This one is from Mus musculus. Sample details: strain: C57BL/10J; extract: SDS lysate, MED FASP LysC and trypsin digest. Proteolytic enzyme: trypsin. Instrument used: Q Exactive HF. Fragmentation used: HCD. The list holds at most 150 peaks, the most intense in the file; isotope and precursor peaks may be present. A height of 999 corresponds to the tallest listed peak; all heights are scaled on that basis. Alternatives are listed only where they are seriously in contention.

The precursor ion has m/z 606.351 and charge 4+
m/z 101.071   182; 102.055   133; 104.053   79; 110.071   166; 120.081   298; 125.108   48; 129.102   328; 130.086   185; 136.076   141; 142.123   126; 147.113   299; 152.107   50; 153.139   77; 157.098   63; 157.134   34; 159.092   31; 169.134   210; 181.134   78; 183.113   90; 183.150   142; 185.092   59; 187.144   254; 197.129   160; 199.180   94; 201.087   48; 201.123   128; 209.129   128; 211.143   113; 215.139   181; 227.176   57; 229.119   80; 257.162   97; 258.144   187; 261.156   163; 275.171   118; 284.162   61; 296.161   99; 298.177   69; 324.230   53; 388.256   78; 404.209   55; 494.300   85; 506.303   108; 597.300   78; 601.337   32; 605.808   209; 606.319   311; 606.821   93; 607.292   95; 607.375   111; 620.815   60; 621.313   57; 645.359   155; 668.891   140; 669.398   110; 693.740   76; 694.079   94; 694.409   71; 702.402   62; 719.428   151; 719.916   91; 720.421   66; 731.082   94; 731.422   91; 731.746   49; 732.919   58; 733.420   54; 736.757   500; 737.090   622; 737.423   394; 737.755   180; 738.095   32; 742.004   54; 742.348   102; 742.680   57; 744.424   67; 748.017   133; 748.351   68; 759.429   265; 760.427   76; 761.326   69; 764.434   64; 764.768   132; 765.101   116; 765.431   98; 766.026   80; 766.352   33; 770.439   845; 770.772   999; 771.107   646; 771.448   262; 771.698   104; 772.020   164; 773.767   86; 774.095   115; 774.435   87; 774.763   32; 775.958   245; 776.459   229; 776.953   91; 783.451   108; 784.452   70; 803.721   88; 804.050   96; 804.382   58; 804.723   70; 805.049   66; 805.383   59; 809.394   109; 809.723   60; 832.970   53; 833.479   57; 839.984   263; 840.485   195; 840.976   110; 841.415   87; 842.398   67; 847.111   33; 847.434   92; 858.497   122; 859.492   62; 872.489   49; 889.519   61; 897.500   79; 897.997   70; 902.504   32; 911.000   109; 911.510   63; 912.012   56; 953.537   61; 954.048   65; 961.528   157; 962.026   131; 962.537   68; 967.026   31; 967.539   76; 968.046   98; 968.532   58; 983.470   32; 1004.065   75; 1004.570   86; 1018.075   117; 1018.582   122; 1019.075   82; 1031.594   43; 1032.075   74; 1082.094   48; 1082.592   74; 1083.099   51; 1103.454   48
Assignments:
y1 147.113
y2 275.171
y3 388.256
y5 645.359
y6 744.424
y7 872.489
y17+++ 693.740
y18+++ 736.757
y19+++ 770.439
b2 215.139
b13++ 775.958
b14++ 839.984
b15++ 889.519
b17++ 1018.075
b19+++ 759.429
y1-H2O 129.102
y1-NH3 130.086
y2-H2O 257.162
y2-NH3 258.144
y9-H2O 1082.592
y17-NH3++ 1031.594
b2-H2O 197.129
a2 187.144
imm. Q 101.071
imm. E 102.055
y17+++ M+1 694.079
y17+++ M+2 694.409
y18+++ M+1 737.090
y18+++ M+2 737.423
y18+++ M+3 737.755
y19+++ M+1 770.772
y19+++ M+2 771.107
b13++ M+1 776.459
b14++ M+1 840.485
b17++ M+1 1018.582
b17++ M+2 1019.075
ID: LTELQLRARQLLDQVEQIQK
Conf.: strong, 90%
Competing matches: -
Mods: none; Molecular formula: C105H184N32O33; Monoisotopic mass: 2421.3704 Da; Matched intensity: 46%; Cleavages seen: 9 of 19; Protein's organism: Mus musculus; Neutral mass: 2421.375 Da; Order not shown by the fragments: L4-D13, E16-Q17